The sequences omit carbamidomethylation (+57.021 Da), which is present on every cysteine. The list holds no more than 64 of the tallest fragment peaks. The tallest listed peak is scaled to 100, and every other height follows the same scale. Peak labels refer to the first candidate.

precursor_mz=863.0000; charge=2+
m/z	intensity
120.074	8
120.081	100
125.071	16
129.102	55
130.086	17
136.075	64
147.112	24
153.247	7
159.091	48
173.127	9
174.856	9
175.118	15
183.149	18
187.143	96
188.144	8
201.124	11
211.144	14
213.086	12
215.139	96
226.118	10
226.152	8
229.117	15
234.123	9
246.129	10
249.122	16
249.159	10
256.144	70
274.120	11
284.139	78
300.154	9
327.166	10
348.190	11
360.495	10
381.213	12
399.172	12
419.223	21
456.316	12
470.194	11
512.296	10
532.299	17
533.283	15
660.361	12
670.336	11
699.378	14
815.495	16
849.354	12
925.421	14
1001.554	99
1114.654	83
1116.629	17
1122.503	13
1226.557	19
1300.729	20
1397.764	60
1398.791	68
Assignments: y1 +K (147.112), y4 +GGS (348.190), y5 +A (419.223), y6 +I (532.299), y9 +GLL (815.495), y11 +GE (1001.554), y12 +L (1114.654), y13 +W (1300.729), y14 +P (1397.764), b2 +TL (215.139), y1-H2O (129.102), y1-NH3 (130.086), a2 (187.143), internal IP-CO (183.149), internal IP (211.144), internal PW-CO (256.144), internal PW (284.139), internal LGE (300.154), Imm-W (159.091)
Peptide candidates:
1) TLIPWLGEGLLIAGGSK (firm, 99%)
Modified residues: none | Formula: C81H133N19O22 | Intensity explained: 58% | Neutral mass: 1723.985 Da

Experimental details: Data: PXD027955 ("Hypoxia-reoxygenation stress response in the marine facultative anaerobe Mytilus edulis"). Source species: Mytilus edulis. The sample: material: digestive gland mitochondria; extract: phosphoprotein enrichment; treatment: normoxic control. Digested with trypsin. The mass spectrometer was Q Exactive.